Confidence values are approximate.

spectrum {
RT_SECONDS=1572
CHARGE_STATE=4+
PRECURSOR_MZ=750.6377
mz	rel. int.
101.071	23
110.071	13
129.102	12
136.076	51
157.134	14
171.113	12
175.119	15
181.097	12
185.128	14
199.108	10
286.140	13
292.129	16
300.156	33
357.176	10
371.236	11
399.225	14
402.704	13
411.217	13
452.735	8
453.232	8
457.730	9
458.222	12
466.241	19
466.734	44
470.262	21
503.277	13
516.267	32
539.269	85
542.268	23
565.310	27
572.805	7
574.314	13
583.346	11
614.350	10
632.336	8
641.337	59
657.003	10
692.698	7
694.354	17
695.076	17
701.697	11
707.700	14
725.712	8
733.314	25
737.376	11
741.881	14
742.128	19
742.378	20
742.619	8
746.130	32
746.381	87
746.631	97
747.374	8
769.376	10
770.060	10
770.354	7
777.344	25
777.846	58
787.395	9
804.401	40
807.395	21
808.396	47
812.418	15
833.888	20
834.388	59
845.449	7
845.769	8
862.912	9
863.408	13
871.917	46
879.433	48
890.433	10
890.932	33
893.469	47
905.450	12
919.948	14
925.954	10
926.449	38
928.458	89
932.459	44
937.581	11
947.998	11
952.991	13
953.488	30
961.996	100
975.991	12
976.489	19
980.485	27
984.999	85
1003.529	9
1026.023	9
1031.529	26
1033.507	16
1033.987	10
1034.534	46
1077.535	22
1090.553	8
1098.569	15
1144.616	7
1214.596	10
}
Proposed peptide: QRQEVYQVLLEQRDHPTANEVYQR (98%)
Modifications: none
Molecular formula: C129H203N41O42
Calculated monoisotopic mass: 2998.5009 Da
Precursor mass error: +6.9 ppm
Explained intensity: 68%
Source protein: Ferric uptake regulator, Fur family (Amuc_0486, B2UNV4)
Residues: 28-51
Species: Akkermansia muciniphila
Observed mass: 2998.522 Da
Order not fixed by the main ion series: Q1-E4, Q12-D14, Y22-Q23
Identified fragments:
ion	m/z
y1 +R	175.119
y3 +YQ	466.241
y4 +V	565.310
y5 +E	694.354
y6 +N	808.396
y7 +A	879.433
y8 +T	980.485
y9 +P	1077.535
y9^2	539.269
y10 +H	1214.596
y13^2 +QRD	807.395
y14^2 +E	871.917
y15^2 +L	928.458
y16^2 +L	984.999
y16^3	657.003
y17^2 +V	1034.534
y18^2 +Q	1098.569
b4	542.268
b5 +V	641.337
b6 +Y	804.401
b6^2	402.704
b7 +Q	932.459
b7^2	466.734
b8 +V	1031.529
b8^2	516.267
b9 +L	1144.616
b9^2	572.805
b14^2	893.469
b15^2 +H	961.996
b17^3 +PT	707.700
y14-H2O^2	862.912
y14-NH3^2	863.408
y15-NH3^2	919.948
y16-H2O^2	975.991
y16-NH3^2	976.489
y17-NH3^2	1026.023
b7-H2O^2	457.730
b7-NH3^2	458.222
b15-H2O^2	952.991
b15-NH3^2	953.488
a1	101.071
a8	1003.529
precursor-H2O^4	746.130
precursor-NH3^4	746.381
internal-PT-CO	171.113
internal-PT-H2O	181.097
internal-PT	199.108
internal-YQ	292.129
internal-QEV	357.176
imm. H	110.071
imm. Y	136.076
precursor-NH3^4 iso1	746.631
Probable co-eluting peptide: LADVAIIGTQDDYHYAPCRK, 3+, precursor 750.37. Ions: b2 185.128, b3 300.156, b4 399.225, b5 470.262, y4 503.277, y5 574.314, b6 583.346, y6 737.376

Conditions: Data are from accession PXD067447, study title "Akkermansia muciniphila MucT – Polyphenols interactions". Sample organism: Akkermansia muciniphila ATCC BAA-835. Sample conditions: strain: MucT (ATCC BAA-835); material: cells; medium: basal medium; treatment: vehicle control; time: 12 h. The protein sample was treated with trypsin for digestion. The spectra come from Orbitrap Exploris 480, and fragmentation was by HCD.